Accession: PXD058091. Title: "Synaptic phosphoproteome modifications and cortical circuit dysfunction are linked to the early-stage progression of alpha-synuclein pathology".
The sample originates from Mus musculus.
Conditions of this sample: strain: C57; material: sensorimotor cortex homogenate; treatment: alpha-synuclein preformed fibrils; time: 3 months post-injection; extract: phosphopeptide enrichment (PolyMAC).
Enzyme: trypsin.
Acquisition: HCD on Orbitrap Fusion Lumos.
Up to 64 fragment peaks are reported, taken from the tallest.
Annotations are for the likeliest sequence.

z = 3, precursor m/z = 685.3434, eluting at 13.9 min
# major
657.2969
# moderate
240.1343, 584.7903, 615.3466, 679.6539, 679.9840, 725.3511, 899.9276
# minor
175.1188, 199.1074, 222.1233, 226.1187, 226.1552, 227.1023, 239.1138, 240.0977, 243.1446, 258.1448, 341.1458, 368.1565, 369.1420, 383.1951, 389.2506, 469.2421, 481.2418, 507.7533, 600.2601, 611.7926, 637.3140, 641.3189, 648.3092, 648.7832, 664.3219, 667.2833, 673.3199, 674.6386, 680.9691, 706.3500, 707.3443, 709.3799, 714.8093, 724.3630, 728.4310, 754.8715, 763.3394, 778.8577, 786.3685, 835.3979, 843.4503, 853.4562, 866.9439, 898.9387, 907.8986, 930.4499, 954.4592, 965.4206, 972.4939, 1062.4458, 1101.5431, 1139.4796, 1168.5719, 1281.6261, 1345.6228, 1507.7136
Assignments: 389.2506: y3 +NKK | 615.3466: y5 +PE | 728.4310: y6 +L | 843.4503: y7 +D | 972.4939: y8 +E | 1101.5431: y9 +E | 1345.6228: y11 +PM[Oxidation] | 673.3199: y11++ | 786.3685: y13++ +PE | 898.9387: y15++ +PK | 258.1448: b2 +KE | 709.3799: b6 | 954.4592: b16++ | 1281.6261: y11-CH4SO | 641.3189: y11-CH4SO++ | 664.3219: y11-H2O++ | 866.9439: y15-CH4SO++ | 240.1343: b2-H2O | 341.1458: internal-PEN | 469.2421: internal-PENK
Call: KEPKPEPM[Oxidation]EEDLPENKK
Match confidence: very strong
Competing matches: none close
Formula: C88H144N22O32S
Error: +2.2 ppm
Matched intensity: 23%
Bond coverage: 10 of 16
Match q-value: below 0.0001
From protein: Stress-induced-phosphoprotein 1 (Stip1, Q60864)
Location: 207-223
Organism: Mus musculus
Order not shown by the fragments: K1-E2, P3-K4, P5-E6, P7-M8, P13-E14, N15-K16